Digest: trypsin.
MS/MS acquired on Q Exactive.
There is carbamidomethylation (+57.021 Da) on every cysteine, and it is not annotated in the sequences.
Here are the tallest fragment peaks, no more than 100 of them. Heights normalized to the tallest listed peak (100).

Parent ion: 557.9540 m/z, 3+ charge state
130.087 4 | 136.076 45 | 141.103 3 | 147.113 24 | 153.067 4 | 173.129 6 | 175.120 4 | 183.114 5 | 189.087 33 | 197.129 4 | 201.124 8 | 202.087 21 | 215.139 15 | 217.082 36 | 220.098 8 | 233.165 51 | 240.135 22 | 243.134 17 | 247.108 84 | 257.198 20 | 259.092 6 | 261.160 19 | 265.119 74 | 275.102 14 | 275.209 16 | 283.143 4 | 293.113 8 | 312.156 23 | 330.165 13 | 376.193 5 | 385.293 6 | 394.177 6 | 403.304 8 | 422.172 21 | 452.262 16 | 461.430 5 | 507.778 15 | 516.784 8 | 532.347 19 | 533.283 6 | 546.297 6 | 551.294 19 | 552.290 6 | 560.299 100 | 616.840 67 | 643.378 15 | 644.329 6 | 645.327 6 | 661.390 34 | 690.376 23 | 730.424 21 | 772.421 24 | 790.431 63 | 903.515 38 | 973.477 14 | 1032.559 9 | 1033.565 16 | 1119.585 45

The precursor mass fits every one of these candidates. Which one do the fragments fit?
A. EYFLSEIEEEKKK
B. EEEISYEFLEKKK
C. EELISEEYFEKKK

It's A: EYFLSEIEEEKKK. Count of matched b and y ions: 15 for A, 5 for B and 5 for C.

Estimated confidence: very strong, 99%
Assigned peaks:
147.113: y1
275.209: y2
403.304: y3
532.347: y4
661.390: y5
790.431: y6
903.515: y7
452.262: y7++
1032.559: y8
516.784: y8++
1119.585: y9
560.299: y9++
616.840: y10++
690.376: y11++
293.113: b2
130.087: y1-NH3
257.198: y2-H2O
385.293: y3-H2O
643.378: y5-H2O
772.421: y6-H2O
507.778: y8-H2O++
551.294: y9-H2O++
275.102: b2-H2O
422.172: b3-H2O
265.119: a2
173.129: int. LS-CO
183.114: int. LS-H2O
189.087: int. SE-CO
201.124: int. LS
215.139: int. EI-CO
217.082: int. SE
233.165: int. FL-CO
243.134: int. EI
259.092: int. EE
261.160: int. FL
312.156: int. LSE-H2O
330.165: int. LSE
136.076: imm. Y